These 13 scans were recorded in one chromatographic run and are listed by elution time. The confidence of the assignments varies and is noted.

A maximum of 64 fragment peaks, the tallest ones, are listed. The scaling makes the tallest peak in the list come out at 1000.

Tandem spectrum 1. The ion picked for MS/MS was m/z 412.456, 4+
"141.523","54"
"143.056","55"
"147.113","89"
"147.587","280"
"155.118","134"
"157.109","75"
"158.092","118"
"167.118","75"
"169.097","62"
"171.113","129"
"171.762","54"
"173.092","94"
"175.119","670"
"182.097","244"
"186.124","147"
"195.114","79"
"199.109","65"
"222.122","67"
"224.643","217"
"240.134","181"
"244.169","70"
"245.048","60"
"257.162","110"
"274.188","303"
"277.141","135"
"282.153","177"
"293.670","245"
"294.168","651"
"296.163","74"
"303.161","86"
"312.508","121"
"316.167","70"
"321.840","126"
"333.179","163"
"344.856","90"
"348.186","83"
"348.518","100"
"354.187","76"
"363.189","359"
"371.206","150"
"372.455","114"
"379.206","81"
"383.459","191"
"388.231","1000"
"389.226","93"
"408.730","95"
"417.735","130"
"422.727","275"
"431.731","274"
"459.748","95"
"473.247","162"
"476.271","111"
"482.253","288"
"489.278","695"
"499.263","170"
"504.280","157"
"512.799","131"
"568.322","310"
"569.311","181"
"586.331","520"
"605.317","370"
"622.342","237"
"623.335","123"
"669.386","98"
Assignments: 175.12: y1 +R, 274.19: y2 +V, 388.23: y3 +N, 489.28: y4 +T, 586.33: y5 +P, 293.67: y5^2+, 294.17: b2 +RH, 147.59: b2^2+, 157.11: y1-H2O, 158.09: y1-NH3, 257.16: y2-NH3, 371.21: y3-NH3, 568.32: y5-H2O, 277.14: b2-NH3, 363.19: b3-H3PO4, 182.10: b3-H3PO4^2+, 476.27: b4-H3PO4, 605.32: b5-H3PO4, 303.16: b5-H3PO4^2+, 431.73: b7-H3PO4^2+, 482.25: b8-H3PO4^2+, 171.11: internal TP-CO, 199.11: internal TP
Suggested sequence: RHS[Phospho]IEKETPTNVR
Match confidence: 0.99
Other possibilities: nothing close
Elemental formula: C65H112N23O25P
Precursor neutral mass: 1645.795 Da

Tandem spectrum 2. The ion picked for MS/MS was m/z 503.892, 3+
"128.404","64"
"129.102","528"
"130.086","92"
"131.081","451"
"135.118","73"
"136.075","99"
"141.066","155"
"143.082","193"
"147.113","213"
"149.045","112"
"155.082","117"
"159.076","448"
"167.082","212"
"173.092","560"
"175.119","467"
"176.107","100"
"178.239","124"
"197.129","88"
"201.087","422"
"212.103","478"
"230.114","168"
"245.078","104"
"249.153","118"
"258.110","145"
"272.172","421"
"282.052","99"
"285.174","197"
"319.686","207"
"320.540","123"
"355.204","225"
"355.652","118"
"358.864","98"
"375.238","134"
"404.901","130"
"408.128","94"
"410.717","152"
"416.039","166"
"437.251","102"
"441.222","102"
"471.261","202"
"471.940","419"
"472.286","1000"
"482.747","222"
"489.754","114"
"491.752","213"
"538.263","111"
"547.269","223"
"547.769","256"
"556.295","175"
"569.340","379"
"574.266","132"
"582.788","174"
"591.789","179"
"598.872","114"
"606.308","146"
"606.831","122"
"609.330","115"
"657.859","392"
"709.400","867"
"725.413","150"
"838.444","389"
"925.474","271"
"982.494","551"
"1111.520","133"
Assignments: 175.12: y1 +R, 375.24: y3 +SL, 472.29: y4 +P, 569.34: y5 +P, 285.17: y5^2+, 159.08: b2 +AS, 230.11: b3 +A, 319.69: y6-H3PO4^2+, 709.40: y7-H3PO4, 355.20: y7-H3PO4^2+, 838.44: y8-H3PO4, 925.47: y9-H3PO4, 982.49: y10-H3PO4, 491.75: y10-H3PO4^2+, 591.79: y12-H3PO4^2+, 141.07: b2-H2O, 212.10: b3-H2O, 131.08: a2, 143.08: internal AA, 173.09: internal AE-CO, 201.09: internal AE, 258.11: internal AEG
Suggested sequence: ASAAEGSEAS[Phospho]PPSLR
Match confidence: 0.99
Other possibilities: nothing close
Elemental formula: C58H97N18O27P
Precursor neutral mass: 1508.654 Da

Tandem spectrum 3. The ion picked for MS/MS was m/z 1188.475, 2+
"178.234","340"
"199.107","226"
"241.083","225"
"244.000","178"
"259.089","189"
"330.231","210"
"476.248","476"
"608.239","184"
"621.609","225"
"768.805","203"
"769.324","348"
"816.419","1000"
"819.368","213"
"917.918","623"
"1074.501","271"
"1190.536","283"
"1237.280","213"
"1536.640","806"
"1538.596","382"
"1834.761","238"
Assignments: 476.25: y4, 816.42: y7 +PKD, 1074.50: y9 +EE, 1834.76: y15, 1536.64: y13-H3PO4, 199.11: internal PT
Suggested sequence: EGEEPTVYS[Phospho]DDEEPKDETAR
Match confidence: 0.90
Other possibilities: nothing close
Elemental formula: C94H143N24O46P
Precursor neutral mass: 2374.935 Da

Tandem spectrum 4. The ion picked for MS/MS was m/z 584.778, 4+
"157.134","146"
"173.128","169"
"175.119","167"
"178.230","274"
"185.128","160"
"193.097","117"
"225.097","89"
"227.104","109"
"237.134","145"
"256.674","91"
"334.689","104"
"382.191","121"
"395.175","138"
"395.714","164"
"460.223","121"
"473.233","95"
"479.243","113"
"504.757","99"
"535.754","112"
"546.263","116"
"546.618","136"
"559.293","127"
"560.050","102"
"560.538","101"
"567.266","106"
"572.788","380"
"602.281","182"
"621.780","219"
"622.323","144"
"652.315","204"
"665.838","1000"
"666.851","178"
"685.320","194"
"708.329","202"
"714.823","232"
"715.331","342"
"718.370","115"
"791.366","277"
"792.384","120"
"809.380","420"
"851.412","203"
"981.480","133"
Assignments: 175.12: y1 +R, 685.32: y5, 621.78: y9^2+, 714.82: y11^2+ +SV, 185.13: b2 +AL, 708.33: b7, 809.38: b8 +T, 851.41: y7-H3PO4, 572.79: y9-H3PO4^2+, 622.32: y10-H3PO4^2+, 665.84: y11-H3PO4^2+, 791.37: b8-H2O, 157.13: a2, 237.13: internal VH, 715.33: y11^2+ isotope
Suggested sequence: ALVHDGDTVSVHRPS[Phospho]FYAER
Match confidence: 0.90
Other possibilities: nothing close
Elemental formula: C99H151N30O34P
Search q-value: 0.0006
Precursor neutral mass: 2335.083 Da

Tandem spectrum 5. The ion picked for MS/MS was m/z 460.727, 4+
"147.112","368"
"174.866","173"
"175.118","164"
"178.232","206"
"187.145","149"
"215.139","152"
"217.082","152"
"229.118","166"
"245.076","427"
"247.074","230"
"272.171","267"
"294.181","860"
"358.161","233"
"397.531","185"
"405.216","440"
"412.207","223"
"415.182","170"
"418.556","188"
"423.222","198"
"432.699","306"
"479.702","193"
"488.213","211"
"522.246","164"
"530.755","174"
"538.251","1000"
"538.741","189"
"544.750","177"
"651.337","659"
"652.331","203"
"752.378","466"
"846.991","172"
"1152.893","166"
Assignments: 147.11: y1 +K, 294.18: y2 +F, 423.22: y3 +E, 538.25: y4 +D, 651.34: y5 +L, 752.38: y6 +T, 247.07: b2 +MD, 488.21: b8^2+, 544.75: b9^2+ +I, 405.22: y3-H2O, 358.16: b6-NH3^2+, 415.18: b7-H2O^2+, 479.70: b8-NH3^2+, 187.15: internal IT-CO, 215.14: internal IT, 217.08: internal DE-CO, 229.12: internal LD, 245.08: internal DE
Suggested sequence: MDKNKDDQITLDEFK
Match confidence: 0.99
Other possibilities: nothing close
Elemental formula: C78H126N20O29S
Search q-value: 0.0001
Precursor neutral mass: 1838.879 Da

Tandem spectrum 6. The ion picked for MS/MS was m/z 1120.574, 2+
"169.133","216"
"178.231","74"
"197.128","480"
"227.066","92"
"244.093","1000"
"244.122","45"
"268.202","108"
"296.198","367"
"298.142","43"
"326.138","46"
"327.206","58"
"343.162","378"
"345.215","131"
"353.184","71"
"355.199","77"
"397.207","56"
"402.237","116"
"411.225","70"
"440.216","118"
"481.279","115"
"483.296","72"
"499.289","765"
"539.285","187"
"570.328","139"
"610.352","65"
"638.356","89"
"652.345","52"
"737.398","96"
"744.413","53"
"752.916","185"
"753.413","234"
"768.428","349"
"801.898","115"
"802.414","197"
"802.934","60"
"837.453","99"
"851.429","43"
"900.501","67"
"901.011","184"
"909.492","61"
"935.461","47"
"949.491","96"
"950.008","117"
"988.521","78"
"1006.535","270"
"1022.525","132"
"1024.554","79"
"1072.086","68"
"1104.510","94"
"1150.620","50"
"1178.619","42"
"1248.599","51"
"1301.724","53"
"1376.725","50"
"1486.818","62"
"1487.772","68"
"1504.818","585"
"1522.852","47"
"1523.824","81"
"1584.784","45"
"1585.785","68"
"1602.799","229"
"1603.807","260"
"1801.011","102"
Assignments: 345.22: y3 +PTK, 402.24: y4 +G, 499.29: y5 +P, 570.33: y6 +A, 768.43: y8 +PT, 1248.60: y12, 1602.80: y16, 801.90: y16^2+, 851.43: y17^2+ +V, 949.49: y19^2+ +PV, 244.09: b2 +DQ, 343.16: b3 +V, 440.22: b4 +P, 539.29: b5 +V, 638.36: b6 +V, 327.21: y3-H2O, 481.28: y5-H2O, 837.45: y9-H3PO4, 1022.53: y11-H3PO4, 1150.62: y12-H3PO4, 1504.82: y16-H3PO4, 1584.78: y16-H2O, 1585.79: y16-NH3, 752.92: y16-H3PO4^2+, 900.50: y19-H3PO4^2+, 227.07: b2-NH3, 326.14: b3-NH3, 169.13: internal VP-CO, 197.13: internal VP, 296.20: internal VPV, 353.18: internal PGPT, 355.20: internal PGSL, 483.30: internal PGSLK, 753.41: y16-H3PO4^2+ isotope, 1603.81: y16 isotope
Suggested sequence: DQVPVVPGSLKGQS[Phospho]PTAPGPTK
Match confidence: 0.99
Other possibilities: nothing close
Elemental formula: C95H159N26O34P
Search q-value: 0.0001
Precursor neutral mass: 2239.133 Da

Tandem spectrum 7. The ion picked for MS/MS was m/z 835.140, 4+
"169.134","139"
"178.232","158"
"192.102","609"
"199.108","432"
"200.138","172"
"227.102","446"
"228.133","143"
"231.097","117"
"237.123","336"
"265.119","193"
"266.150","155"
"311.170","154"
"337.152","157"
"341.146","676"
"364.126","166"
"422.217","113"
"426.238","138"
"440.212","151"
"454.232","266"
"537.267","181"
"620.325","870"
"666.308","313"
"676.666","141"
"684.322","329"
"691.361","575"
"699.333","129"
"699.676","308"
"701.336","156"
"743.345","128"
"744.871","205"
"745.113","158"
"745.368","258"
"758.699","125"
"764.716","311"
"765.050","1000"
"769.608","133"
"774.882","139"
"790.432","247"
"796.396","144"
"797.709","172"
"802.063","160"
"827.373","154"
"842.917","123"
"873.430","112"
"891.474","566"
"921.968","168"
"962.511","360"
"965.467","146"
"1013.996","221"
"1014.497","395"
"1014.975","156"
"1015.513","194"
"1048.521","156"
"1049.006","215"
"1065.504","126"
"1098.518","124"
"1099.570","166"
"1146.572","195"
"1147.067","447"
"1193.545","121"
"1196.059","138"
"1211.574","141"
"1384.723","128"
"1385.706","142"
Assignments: 422.22: y4, 620.33: y6 +PT, 691.36: y7 +A, 790.43: y8 +V, 891.47: y9 +T, 962.51: y10 +A, 1099.57: y11 +H, 1384.72: y14 +GVE, 842.92: y16^2+ +HY, 921.97: y18^2+ +AS, 965.47: y19^2+ +S, 1014.00: y20^2+ +P, 265.12: b2 +YT, 1211.57: y12-NH3, 1048.52: y21-H3PO4^2+, 1146.57: y23-H3PO4^2+, 237.12: a2, 341.15: internal PEN, 364.13: internal PVS[Phospho], 454.23: internal PENL, 684.32: internal PENLTE, 1014.50: y20^2+ isotope, 1147.07: y23-H3PO4^2+ isotope
Suggested sequence: YTPENLTEPVS[Phospho]PSASHYGVEHATVAPTSSTK
Match confidence: 0.90
Other possibilities: YTPENLT[Phospho]EPVSPSASHYGVEHATVAPTSSTK - 0.05
The fragments leave the site open.
Elemental formula: C142H218N37O54P
Precursor neutral mass: 3336.531 Da

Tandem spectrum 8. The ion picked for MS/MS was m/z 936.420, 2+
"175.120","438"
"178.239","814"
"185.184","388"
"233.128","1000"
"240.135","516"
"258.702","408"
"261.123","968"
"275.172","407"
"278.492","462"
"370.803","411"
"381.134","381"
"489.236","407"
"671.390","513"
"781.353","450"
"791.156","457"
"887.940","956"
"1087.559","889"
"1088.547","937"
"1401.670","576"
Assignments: 175.12: y1 +R, 671.39: y6, 1087.56: y10, 261.12: b2 +PY, 489.24: b4 +ID, 233.13: a2
Suggested sequence: PYIDES[Phospho]PTMSPQLSAR
Match confidence: 0.85
Other possibilities: none of these - 0.15
Elemental formula: C77H123N20O30PS
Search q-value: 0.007
Precursor neutral mass: 1870.825 Da

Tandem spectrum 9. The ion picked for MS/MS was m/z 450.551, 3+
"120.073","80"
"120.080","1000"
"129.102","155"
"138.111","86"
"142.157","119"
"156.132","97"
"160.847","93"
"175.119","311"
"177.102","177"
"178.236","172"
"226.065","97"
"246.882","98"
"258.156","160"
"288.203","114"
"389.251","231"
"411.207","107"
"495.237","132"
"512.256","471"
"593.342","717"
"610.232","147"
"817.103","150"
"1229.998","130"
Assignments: 175.12: y1 +R, 288.20: y2 +L, 389.25: y3 +T, 593.34: y5 +GF, 258.16: b2 +RT, 610.23: b5 +S[Phospho]QG, 512.26: b5-H3PO4, 120.08: imm. F
Suggested sequence: RTS[Phospho]QGFGFTLR
Match confidence: 0.95
Other possibilities: nothing close
Elemental formula: C56H89N18O19P
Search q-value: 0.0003
Precursor neutral mass: 1348.631 Da

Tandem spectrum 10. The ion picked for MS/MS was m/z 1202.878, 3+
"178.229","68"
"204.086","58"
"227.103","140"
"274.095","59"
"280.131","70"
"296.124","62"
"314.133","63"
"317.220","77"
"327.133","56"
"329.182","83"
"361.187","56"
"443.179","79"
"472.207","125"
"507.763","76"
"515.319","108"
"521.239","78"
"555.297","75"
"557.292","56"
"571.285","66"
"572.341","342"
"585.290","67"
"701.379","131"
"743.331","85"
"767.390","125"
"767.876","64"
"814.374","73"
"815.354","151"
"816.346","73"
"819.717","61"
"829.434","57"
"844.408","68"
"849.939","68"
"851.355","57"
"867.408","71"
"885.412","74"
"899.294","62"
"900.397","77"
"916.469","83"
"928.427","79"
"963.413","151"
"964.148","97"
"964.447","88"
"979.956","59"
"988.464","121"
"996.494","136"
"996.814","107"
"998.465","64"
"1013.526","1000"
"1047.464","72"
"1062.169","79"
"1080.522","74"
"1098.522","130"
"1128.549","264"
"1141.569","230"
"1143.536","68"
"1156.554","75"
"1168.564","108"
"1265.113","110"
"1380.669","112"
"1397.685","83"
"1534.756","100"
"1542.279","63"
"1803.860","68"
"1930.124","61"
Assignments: 317.22: y3 +GLK, 515.32: y5 +PT, 572.34: y6 +G, 701.38: y7 +E, 829.43: y8 +Q, 916.47: y9 +S, 1013.53: y10 +P, 1128.55: y11 +D, 815.35: b8, 928.43: b9 +L, 1143.54: b11 +QS, 996.49: y10-NH3, 1397.69: y14-H3PO4, 296.12: internal PES-H2O, 314.13: internal PES, 329.18: internal LQS, 443.18: internal PESE, 472.21: internal PSTGE, 585.29: internal PSTGEL
Suggested sequence: EVDPSTGELQSLQMPESEGPS[Phospho]SLDPSQEGPTGLK
Match confidence: 0.40
Other possibilities: EVDPSTGELQSLQMPESEGPSS[Phospho]LDPSQEGPTGLK - 0.35; EVDPSTGELQSLQMPES[Phospho]EGPSSLDPSQEGPTGLK - 0.05; EVDPSTGELQS[Phospho]LQMPESEGPSSLDPSQEGPTGLK - 0.05
The fragments leave the site open.
Precursor neutral mass: 3605.612 Da

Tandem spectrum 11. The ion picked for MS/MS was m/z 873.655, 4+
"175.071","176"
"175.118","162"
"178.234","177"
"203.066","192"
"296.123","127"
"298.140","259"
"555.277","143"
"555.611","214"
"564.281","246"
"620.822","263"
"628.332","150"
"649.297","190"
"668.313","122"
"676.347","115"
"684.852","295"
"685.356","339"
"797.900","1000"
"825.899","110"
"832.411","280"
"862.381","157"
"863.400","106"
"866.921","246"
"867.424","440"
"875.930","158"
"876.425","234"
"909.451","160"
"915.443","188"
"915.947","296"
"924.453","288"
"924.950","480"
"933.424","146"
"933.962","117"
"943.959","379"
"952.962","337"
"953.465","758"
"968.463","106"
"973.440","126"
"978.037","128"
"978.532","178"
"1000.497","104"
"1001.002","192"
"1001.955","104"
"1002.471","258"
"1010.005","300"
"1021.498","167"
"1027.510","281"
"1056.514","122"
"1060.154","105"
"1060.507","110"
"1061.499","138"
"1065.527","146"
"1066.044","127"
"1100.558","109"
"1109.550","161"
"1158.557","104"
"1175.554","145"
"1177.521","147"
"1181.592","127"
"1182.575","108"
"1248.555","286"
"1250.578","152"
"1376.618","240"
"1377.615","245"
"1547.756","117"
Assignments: 175.12: y1 +R, 1056.51: y11, 564.28: y12^2+ +A, 620.82: y13^2+ +L, 684.85: y14^2+ +Q, 797.90: y16^2+ +PE, 973.44: y19^2+ +PSS[Phospho], 649.30: y19^3+, 1001.96: y20^2+ +G, 203.07: b2 +DS, 1177.52: b10, 1248.56: b11 +A, 1376.62: b12 +Q, 968.46: y10-NH3, 1109.55: y12-H2O, 555.28: y12-H2O^2+, 676.35: y14-NH3^2+, 832.41: y17-H3PO4^2+, 875.93: y18-H3PO4^2+, 924.45: y19-H3PO4^2+, 952.96: y20-H3PO4^2+, 298.14: b3-H2O, 175.07: a2, 685.36: y14^2+ isotope, 876.43: y18-H3PO4^2+ isotope, 924.95: y19-H3PO4^2+ isotope, 953.47: y20-H3PO4^2+ isotope, 1377.62: b12 isotope
Suggested sequence: DSLGDFIEHYAQLGPSS[Phospho]PEQLAAGAEEGGGPRR
Match confidence: 0.90
Other possibilities: nothing close
Elemental formula: C146H224N43O55P
Precursor neutral mass: 3490.591 Da

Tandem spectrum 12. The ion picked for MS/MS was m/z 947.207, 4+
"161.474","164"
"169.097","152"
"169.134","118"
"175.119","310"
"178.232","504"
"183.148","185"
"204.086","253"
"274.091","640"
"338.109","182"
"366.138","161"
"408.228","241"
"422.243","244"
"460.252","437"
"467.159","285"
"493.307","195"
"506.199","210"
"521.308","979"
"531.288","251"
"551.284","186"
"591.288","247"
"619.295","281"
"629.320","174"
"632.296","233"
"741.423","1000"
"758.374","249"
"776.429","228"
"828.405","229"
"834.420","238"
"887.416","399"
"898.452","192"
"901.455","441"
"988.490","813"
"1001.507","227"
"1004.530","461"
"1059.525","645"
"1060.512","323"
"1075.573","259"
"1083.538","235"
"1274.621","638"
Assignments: 175.12: y1 +R, 460.25: y4 +GLD, 531.29: y5 +A, 741.42: y7 +PL, 901.46: y8 +C[Carbamidomethyl], 988.49: y9 +S, 1059.53: y10 +A, 1274.62: y12 +SQ, 338.11: b3 +AVS[Phospho], 506.20: b5 +PA, 408.23: b5-H3PO4, 521.31: b6-H3PO4, 776.43: b9-H3PO4, 169.10: internal PA, 632.30: internal PLYEE
Suggested sequence: AVS[Phospho]PAIPSAPLYEEITYSGISDGLSQASC[Carbamidomethyl]PLAGLDR
Match confidence: 0.90
Other possibilities: nothing close
Elemental formula: C162H258N41O59PS
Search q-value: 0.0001
Precursor neutral mass: 3784.799 Da

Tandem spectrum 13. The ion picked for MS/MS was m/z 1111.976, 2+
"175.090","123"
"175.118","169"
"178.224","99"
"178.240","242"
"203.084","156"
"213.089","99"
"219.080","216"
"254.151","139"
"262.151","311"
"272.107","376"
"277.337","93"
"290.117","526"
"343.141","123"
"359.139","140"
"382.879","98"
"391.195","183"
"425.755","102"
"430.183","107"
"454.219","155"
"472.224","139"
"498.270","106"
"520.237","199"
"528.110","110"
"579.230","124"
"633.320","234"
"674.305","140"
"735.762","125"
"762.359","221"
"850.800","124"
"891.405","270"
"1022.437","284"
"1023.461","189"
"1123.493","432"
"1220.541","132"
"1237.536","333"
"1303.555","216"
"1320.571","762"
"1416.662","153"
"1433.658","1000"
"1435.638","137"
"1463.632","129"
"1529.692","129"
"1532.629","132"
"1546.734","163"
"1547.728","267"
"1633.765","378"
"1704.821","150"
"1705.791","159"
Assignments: 175.12: y1 +R, 262.15: y2 +S, 391.20: y3 +E, 520.24: y4 +E, 633.32: y5 +L, 762.36: y6 +E, 891.41: y7 +E, 1022.44: y8 +M, 1123.49: y9 +T, 1237.54: y10 +N, 203.08: b2 +AM, 290.12: b3 +S, 579.23: b6 +MAS, 1320.57: y11-H3PO4, 1433.66: y12-H3PO4, 1546.73: y13-H3PO4, 1633.77: y14-H3PO4, 1704.82: y15-H3PO4, 272.11: b3-H2O, 674.31: b7-H2O, 175.09: a2, 219.08: internal MS, 1547.73: y13-H3PO4 isotope
Suggested sequence: AMSMASILT[Phospho]NTMEELEESR
Match confidence: 0.99
Other possibilities: nothing close
Elemental formula: C86H148N23O37PS3
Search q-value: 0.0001
Precursor neutral mass: 2221.937 Da

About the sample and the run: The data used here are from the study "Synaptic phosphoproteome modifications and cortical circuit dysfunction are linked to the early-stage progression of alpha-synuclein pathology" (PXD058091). The analysed material came from Mus musculus. Sample conditions: strain: C57; material: sensorimotor cortex homogenate; treatment: alpha-synuclein preformed fibrils; time: 3 months post-injection; extract: phosphopeptide enrichment (PolyMAC). Protein digestion was performed with trypsin. Data were collected with HCD fragmentation on Orbitrap Fusion Lumos.